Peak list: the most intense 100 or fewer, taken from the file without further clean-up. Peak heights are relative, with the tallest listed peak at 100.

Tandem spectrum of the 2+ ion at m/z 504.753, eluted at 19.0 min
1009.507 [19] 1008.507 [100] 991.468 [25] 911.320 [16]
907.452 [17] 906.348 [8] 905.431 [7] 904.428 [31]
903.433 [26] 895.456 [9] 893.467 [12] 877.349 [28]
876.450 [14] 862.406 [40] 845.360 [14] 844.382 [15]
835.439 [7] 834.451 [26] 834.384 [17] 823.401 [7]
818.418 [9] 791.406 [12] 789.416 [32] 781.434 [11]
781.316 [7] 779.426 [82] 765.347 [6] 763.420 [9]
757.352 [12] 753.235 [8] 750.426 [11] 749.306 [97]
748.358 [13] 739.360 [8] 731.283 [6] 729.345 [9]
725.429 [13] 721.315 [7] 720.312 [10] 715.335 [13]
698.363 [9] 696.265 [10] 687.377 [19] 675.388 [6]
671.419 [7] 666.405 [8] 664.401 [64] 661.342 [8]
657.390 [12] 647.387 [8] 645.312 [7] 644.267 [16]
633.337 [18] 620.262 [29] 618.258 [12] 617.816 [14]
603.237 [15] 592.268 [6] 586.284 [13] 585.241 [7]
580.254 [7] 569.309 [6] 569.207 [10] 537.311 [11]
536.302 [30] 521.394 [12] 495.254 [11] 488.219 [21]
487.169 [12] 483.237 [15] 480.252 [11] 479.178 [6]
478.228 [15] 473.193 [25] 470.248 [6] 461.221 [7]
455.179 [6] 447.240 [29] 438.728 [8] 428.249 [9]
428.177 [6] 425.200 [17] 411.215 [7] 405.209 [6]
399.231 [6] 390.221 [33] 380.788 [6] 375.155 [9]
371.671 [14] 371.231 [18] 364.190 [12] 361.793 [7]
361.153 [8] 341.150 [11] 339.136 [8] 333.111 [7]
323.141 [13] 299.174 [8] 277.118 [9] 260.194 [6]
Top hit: DNDKFELK
Estimated confidence: secure, 99%
Alternative assignments: none
PTMs: none | Elemental formula: C44H69N11O16 | Monoisotopic mass: 1007.4924 Da | Explained intensity: 37% | Neutral mass: 1007.491 Da | Order not fixed by the main ion series: none
Peak labels: 260.19 -> y2, 371.23 -> y3-H2O, 375.16 -> b6 2+, 390.22 -> y6 2+, 405.21 -> int(KFE), 438.73 -> y7-NH3 2+, 447.24 -> y7 2+, 455.18 -> b4-H2O, 473.19 -> b4, 536.30 -> y4, 592.27 -> a5, 603.24 -> b5-NH3, 620.26 -> b5, 647.39 -> y5-NH3, 664.40 -> y5, 721.32 -> a6, 731.28 -> b6-H2O, 749.31 -> b6, 779.43 -> y6, 844.38 -> b7-H2O, 845.36 -> b7-NH3, 862.41 -> b7, 876.45 -> y7-NH3, 893.47 -> y7

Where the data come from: Digestion was done with trypsin. Measured on timsTOF Pro.